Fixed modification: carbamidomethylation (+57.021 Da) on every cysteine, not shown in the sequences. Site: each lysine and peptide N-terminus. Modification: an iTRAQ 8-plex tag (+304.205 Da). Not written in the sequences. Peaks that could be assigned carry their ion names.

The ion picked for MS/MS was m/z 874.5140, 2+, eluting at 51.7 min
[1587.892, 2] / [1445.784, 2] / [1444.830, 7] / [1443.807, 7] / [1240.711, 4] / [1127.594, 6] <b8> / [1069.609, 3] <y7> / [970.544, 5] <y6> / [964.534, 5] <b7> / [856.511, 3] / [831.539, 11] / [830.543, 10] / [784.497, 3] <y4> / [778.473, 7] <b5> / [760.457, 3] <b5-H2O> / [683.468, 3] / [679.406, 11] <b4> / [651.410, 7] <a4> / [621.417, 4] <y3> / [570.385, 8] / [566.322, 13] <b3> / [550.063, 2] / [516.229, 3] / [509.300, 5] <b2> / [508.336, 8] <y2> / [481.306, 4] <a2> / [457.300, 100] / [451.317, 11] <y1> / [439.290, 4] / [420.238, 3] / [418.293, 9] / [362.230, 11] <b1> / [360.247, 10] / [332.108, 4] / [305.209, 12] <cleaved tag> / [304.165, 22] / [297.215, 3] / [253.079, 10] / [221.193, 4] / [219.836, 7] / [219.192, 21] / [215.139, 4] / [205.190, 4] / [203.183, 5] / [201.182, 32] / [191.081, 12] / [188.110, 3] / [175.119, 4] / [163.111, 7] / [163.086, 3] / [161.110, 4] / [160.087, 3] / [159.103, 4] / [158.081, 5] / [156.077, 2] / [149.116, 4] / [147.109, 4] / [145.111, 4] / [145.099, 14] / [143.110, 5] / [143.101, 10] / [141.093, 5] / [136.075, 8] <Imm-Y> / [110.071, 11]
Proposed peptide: GFGIVGEYLGK 0.99
Theoretical neutral mass: 1747.0130 Da
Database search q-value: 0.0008

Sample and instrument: The sample was taken from Penaeus vannamei. Conditions of this sample: material: hepatopancreas; treatment: white spot syndrome virus infection; time: 12 h post infection. The protein sample was treated with trypsin for digestion. The instrument in this experiment was Q Exactive HF.